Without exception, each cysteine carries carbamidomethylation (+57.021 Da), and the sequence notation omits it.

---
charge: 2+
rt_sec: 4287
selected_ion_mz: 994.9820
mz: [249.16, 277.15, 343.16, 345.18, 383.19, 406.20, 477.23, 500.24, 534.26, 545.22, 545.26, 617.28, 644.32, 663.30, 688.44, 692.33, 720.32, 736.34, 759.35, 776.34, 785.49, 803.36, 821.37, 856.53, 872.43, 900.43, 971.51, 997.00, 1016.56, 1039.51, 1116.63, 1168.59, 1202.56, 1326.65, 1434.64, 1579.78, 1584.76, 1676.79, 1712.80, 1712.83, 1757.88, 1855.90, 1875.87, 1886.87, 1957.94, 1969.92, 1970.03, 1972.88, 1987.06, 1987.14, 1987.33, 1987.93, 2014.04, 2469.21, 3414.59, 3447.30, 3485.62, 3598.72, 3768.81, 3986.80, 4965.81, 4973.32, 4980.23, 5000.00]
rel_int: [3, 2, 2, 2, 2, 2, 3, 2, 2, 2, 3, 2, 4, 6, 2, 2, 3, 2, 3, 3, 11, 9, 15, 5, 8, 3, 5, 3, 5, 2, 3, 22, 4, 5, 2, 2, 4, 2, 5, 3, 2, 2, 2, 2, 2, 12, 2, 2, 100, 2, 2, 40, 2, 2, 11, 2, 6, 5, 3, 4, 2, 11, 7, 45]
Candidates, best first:
* LYEAGEGTPGIDYDTFIK - 0.90
Monoisotopic mass: 1987.9415 Da; Explained intensity: 18%
Fragment ions: a2 = 249.16 | b2 = 277.15 | b3 = 406.20 | b4 = 477.23 | b5 = 534.26 | b6 = 663.30 | a7 = 692.33 | b7 = 720.32 | b8-18 = 803.36 | b8 = 821.37 | y10 = 1168.59 | y12 = 1326.65 | y16 = 1712.80 | y17 = 1875.87

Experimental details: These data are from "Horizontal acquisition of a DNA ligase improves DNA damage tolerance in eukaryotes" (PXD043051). Organism(s): Adineta vaga. Sample conditions: material: whole animal soluble protein extract. Digestion was done with trypsin. The data come from timsTOF Pro.